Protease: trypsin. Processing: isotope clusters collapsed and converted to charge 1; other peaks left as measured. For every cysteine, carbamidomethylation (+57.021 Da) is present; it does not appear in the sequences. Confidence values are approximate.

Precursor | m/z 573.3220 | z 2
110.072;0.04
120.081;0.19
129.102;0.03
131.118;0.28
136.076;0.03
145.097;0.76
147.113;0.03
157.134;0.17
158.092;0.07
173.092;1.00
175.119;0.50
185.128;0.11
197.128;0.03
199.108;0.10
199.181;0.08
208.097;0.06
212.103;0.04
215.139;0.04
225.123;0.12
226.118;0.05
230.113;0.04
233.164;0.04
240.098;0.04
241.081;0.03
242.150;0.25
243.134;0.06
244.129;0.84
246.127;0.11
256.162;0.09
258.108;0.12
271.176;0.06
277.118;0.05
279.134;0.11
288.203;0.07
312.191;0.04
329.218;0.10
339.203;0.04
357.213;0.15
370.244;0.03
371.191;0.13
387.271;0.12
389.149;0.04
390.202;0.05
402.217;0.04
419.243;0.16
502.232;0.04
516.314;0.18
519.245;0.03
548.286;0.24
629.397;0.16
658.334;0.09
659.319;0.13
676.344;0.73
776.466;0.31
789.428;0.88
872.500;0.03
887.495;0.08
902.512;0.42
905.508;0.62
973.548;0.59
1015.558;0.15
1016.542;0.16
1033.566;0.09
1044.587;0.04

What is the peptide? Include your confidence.
TAALIQEMLR (prob. 0.99)

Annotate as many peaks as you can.
b2 (173.092); y6 (789.428); b3 (244.129); a2 (145.097); y5 (676.344); y8 (973.548); y1 (175.119); y7 (902.512); int IQ (242.150); y4 (548.286); int AL-CO (157.134); y3 (419.243); b4 (357.213); y5-NH3 (659.319); int IQE (371.191); int QE (258.108); int AL (185.128); a4 (329.218); y5-H2O (658.334); y1-NH3 (158.092); y2 (288.203); y2-NH3 (271.176); b3-H2O (226.118); int QE-H2O (240.098); y9 (1044.587); int QEM (389.149); y3-NH3 (402.217); int IQEM (502.232); b4-H2O (339.203); int QE-CO (230.113)